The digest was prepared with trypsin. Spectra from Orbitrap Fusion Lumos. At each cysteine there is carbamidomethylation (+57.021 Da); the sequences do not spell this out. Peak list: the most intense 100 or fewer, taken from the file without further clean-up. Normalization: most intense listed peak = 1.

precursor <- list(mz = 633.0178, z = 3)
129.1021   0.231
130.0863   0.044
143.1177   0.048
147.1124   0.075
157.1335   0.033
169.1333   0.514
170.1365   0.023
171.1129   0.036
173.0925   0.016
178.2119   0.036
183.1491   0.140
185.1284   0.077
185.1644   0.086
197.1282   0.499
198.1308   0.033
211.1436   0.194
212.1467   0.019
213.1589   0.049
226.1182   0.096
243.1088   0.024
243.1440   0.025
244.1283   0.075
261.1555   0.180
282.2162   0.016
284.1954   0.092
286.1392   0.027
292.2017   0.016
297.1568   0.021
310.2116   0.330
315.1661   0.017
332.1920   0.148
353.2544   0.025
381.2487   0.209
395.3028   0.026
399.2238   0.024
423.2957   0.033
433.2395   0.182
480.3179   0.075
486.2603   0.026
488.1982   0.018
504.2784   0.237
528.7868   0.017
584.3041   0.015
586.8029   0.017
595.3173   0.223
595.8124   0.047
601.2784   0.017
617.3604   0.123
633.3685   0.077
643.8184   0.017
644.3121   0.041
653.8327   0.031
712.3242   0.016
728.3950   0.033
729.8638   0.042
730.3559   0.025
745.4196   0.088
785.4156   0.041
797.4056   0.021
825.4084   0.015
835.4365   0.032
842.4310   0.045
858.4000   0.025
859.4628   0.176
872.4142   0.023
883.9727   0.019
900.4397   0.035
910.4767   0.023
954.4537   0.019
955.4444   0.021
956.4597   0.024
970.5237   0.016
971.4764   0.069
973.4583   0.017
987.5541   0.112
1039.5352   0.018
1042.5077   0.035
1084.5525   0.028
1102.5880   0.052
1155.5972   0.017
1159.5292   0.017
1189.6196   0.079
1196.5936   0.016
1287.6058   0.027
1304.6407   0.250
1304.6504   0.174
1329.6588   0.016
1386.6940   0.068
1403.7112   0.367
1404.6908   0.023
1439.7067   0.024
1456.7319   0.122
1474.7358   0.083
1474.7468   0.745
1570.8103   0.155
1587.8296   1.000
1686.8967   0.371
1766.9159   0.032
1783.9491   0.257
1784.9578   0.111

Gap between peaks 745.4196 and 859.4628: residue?
The gap equals 114.0432 and corresponds to asparagine (N), which has a residue mass of 114.0429.

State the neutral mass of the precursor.
A neutral mass of 1896.032 Da follows from (m/z − 1.00728) × 3.

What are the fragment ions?
y1 at 147.1124; y2 at 261.1555; y3 at 332.1920; y4 at 433.2395; y5 at 504.2784; y6 at 617.3604; y7 at 745.4196; y8 at 859.4628; y9 at 987.5541; y10 at 1102.5880; y11 at 1189.6196; y12 at 1304.6407; y13 at 1403.7112; y14 at 1474.7468; y15 at 1587.8296; y16 at 1686.8967; y17 at 1783.9491; y17³⁺ at 595.3173; b2 at 211.1436; b3 at 310.2116; b4 at 423.2957; y1-H2O at 129.1021; y1-NH3 at 130.0863; y2-H2O at 243.1440; y2-NH3 at 244.1283; y3-NH3 at 315.1661; y7-NH3 at 728.3950; y8-NH3 at 842.4310; y9-NH3 at 970.5237; y11-NH3²⁺ at 586.8029; y12-NH3 at 1287.6058; y12-H2O²⁺ at 643.8184; y12-NH3²⁺ at 644.3121; y13-NH3 at 1386.6940; y14-H2O at 1456.7319; y15-NH3 at 1570.8103; y15-H2O²⁺ at 785.4156; y16-NH3²⁺ at 835.4365; y17-NH3 at 1766.9159; y17-NH3²⁺ at 883.9727; b3-H2O at 292.2017; a2 at 183.1491; a3 at 282.2162; a4 at 395.3028; AV-CO internal at 143.1177; IA-CO internal at 157.1335; PV-CO internal at 169.1333; AV internal at 171.1129; AT internal at 173.0925; IA internal at 185.1284; VI-CO internal at 185.1644; PV internal at 197.1282; VI internal at 213.1589; NQ internal at 243.1088; VIA internal at 284.1954; AVD internal at 286.1392; PVIA internal at 381.2487; IAVD internal at 399.2238; PVIAV internal at 480.3179; PV-CO internal M+1 at 170.1365; PV internal M+1 at 198.1308; b2 M+1 at 212.1467; y17 M+1 at 1784.9578

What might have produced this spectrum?
#1 IPVIAVDSDKNQLATANK - 99%